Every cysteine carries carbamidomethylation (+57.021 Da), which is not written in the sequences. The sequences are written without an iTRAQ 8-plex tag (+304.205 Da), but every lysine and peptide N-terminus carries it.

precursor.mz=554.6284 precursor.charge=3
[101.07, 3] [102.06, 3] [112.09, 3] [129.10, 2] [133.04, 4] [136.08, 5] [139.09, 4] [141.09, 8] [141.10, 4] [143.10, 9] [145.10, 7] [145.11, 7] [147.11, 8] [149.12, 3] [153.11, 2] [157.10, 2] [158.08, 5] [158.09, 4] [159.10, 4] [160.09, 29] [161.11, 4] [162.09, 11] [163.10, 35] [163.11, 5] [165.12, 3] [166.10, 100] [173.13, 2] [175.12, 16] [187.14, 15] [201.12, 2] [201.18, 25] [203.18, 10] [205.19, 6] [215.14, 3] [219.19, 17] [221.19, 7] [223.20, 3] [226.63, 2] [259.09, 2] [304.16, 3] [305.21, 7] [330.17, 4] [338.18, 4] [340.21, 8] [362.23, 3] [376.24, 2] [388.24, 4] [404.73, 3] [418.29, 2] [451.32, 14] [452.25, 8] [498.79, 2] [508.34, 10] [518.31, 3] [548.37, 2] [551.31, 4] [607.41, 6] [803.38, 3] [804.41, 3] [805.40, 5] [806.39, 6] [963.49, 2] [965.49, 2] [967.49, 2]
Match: M(ox)VCNTEVGK (prob. 90%)
Elemental formula: C55[13C]14H120N18[15N]2O22S2; Precursor error: -6.3 ppm; Intensity explained: 11%; Bond coverage: 5 of 8; From protein: NADH-dependent glutamate synthase small subunit (gltD, B0JUC4); Position in protein: 220-228; Precursor neutral mass: 1660.863 Da; Order taken from the database: C3-E6
Fragment assignments: 451.32 = y1, 508.34 = y2, 452.25 = b1, 305.21 = tag ion, 607.41 = y3, 133.04 = imm(C(cam)), 551.31 = b2, 102.06 = imm(E)

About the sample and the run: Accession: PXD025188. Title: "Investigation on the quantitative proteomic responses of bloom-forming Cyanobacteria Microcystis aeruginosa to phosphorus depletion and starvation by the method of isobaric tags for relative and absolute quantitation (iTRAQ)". This sample is of Microcystis aeruginosa origin. Sample conditions: strain: FACHB-905; material: cells; medium: BG-11 with varied phosphorus; time: 7 days; mixed conditions: phosphorus 5.4 mg/L (2 replicates), 0.054 mg/L (3 replicates), 0 mg/L (3 replicates); fraction: SCX fraction 7. Proteolysis was carried out with trypsin. Instrument: Q Exactive HF, HCD.